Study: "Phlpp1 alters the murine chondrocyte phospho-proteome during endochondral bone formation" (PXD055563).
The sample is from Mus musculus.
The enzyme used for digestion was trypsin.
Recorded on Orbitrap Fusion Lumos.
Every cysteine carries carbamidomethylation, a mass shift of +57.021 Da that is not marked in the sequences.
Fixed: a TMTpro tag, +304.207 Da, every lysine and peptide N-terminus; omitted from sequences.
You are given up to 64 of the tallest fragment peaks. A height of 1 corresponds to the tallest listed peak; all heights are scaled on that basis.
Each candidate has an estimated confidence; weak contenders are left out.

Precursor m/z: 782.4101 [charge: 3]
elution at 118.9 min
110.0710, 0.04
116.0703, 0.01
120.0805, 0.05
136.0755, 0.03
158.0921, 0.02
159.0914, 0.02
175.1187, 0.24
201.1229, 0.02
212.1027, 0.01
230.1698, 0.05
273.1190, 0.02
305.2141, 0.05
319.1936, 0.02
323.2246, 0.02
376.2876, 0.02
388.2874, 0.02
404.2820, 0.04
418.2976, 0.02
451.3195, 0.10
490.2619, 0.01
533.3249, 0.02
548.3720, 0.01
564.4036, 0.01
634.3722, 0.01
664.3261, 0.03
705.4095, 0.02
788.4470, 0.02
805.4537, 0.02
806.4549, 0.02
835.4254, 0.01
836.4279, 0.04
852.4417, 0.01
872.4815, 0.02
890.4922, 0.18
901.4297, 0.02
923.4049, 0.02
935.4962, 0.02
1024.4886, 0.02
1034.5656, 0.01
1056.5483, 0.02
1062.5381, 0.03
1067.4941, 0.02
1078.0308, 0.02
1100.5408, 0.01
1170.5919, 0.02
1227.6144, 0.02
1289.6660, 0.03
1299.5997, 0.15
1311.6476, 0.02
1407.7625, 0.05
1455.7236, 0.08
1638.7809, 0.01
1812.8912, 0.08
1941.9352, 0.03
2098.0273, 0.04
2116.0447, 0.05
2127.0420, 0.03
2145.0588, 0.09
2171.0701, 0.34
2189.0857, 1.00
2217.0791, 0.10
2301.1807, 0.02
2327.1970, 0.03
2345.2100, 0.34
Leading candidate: VETATVENIGDLLSSSIDR with a sodium ion in place of a proton (+21.982 Da); the site is not settled
ID confidence: 0.90
Species: Mus musculus
Identified fragments:
mz,ion
158.09,y1-NH3
175.12,y1
273.12,y2-NH3
305.21,tag ion
376.29,a1
404.28,b1
490.26,y4
533.32,b2
634.37,b3
664.33,y6
705.41,b4
788.45,b5-H2O
806.45,b5
872.48,y8-H2O
890.49,y8
1056.55,b7
1062.54,y10
1170.59,b8
1289.67,y12
1455.72,b11
1812.89,y17
1941.94,y18
2345.21,precursor